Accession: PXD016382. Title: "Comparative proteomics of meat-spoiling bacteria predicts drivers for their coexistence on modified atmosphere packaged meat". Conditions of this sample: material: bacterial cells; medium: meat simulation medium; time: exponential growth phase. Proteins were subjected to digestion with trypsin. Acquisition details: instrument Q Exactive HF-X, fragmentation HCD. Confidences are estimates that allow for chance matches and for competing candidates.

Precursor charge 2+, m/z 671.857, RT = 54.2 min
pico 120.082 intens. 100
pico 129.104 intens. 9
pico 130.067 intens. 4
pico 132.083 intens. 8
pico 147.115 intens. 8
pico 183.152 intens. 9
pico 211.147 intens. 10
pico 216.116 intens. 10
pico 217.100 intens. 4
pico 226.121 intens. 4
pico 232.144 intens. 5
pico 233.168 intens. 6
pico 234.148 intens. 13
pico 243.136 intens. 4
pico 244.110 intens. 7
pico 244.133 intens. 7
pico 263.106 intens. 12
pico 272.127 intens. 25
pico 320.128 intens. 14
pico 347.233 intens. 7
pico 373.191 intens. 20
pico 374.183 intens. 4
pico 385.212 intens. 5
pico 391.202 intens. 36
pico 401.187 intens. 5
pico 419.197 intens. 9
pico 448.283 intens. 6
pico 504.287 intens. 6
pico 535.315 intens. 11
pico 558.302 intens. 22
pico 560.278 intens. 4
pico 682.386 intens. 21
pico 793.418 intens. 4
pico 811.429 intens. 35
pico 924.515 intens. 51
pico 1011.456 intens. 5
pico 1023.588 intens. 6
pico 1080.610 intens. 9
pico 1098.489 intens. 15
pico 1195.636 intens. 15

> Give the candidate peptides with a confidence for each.
FN(deam)GVIEFSTLSK [confident]

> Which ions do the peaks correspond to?
120.082 = immonium F, 129.104 = y1-H2O, 147.115 = y1, 234.148 = y2, 243.136 = int. IE, 263.106 = b2, 272.127 = int. N(deam)GV, 320.128 = b3, 347.233 = y3, 385.212 = int. N(deam)GVI, 391.202 = a4, 401.187 = b4-H2O, 419.197 = b4, 448.283 = y4, 535.315 = y5, 682.386 = y6, 793.418 = y7-H2O, 811.429 = y7, 924.515 = y8, 1023.588 = y9, 1080.610 = y10, 1195.636 = y11

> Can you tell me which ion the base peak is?
The signal at m/z 120.082 corresponds to immonium F, namely the immonium ion of phenylalanine.

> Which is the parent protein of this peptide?
ATP-dependent Clp protease ATP-binding subunit (KII88_08540, A0AB35G192, Leuconostoc gelidum), residues 605 to 616 (other genes whose proteins hold it: 2).

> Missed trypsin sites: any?
None were missed.

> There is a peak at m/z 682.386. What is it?
That peak, m/z 682.386, is y6: the last 6 residues (FSTLSK), charge 1+.